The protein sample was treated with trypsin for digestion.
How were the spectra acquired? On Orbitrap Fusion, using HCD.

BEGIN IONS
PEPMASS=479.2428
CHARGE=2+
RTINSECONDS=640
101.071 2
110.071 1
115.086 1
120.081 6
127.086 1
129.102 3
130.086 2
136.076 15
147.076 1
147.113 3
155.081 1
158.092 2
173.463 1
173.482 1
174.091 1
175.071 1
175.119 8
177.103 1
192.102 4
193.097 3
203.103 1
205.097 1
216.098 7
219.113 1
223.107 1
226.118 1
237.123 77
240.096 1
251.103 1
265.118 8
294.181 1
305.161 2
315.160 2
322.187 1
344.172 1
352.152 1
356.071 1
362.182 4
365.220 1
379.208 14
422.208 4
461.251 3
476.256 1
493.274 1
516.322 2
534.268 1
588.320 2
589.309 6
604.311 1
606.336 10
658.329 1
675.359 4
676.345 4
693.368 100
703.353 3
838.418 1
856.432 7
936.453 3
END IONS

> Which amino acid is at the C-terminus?
Arginine, written R.

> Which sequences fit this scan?
  TYSQVGFR (very high)

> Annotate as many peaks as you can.
175.119 [y1]; 322.187 [y2]; 379.208 [y3]; 606.336 [y5]; 693.368 [y6]; 856.432 [y7]; 265.118 [b2]; 352.152 [b3]; 158.092 [y1-NH3]; 305.161 [y2-NH3]; 362.182 [y3-NH3]; 461.251 [y4-NH3]; 589.309 [y5-NH3]; 675.359 [y6-H2O]; 676.345 [y6-NH3]; 838.418 [y7-H2O]; 237.123 [a2]; 177.103 [internal-GF-CO]; 205.097 [internal-GF]; 216.098 [internal-SQ]; 223.107 [internal-YS-CO]; 251.103 [internal-YS]; 101.071 [imm Q]; 120.081 [imm F]; 136.076 [imm Y]